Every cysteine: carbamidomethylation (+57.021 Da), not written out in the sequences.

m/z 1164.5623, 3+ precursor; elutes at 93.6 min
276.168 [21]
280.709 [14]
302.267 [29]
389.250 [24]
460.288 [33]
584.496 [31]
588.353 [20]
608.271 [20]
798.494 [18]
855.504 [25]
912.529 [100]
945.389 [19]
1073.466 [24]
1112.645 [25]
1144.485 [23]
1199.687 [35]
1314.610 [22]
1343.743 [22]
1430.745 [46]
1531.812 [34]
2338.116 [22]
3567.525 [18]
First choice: VEHNQSYSQAGITETEWTSGSSK(+72.02)GGPLQALTR
Chance of being right: 75%
Other contenders: none of these (25%)
Measured neutral mass: 3490.665 Da
Identified fragments:
276.168	y2
389.250	y3
460.288	y4
588.353	y5
798.494	y7
855.504	y8
912.529	y9
1112.645	y10
1199.687	y11
1343.743	y13
1430.745	y14
1531.812	y15
608.271	b5
945.389	b8
1073.466	b9
1144.485	b10
1314.610	b12

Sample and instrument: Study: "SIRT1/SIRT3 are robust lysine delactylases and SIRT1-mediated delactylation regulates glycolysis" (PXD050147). Biological source: Homo sapiens. The study asks whether the sirtuins SIRT1 and SIRT3 remove lysine lactylation (Kla) and which proteins they target. Proteins from wild-type, SIRT1 knockout and SIRT3 knockout HepG2 cells were digested, and lactylated or acetylated peptides were enriched with pan-specific antibodies and quantified. HepG2 cell lysates were digested in solution with trypsin. Peptides were enriched with pan anti-Kla or pan anti-Kac antibody beads in NETN buffer, eluted with 0.1% TFA, and analysed label-free on a Q Exactive HF. Experimental condition: strain: HepG2; material: cells; health: hepatoblastoma; genotype: SIRT1 knockout; extract: lysine lactylation peptide enrichment (pan anti-Kla). Proteins were cut into peptides with trypsin. Instrument: Q Exactive HF, HCD.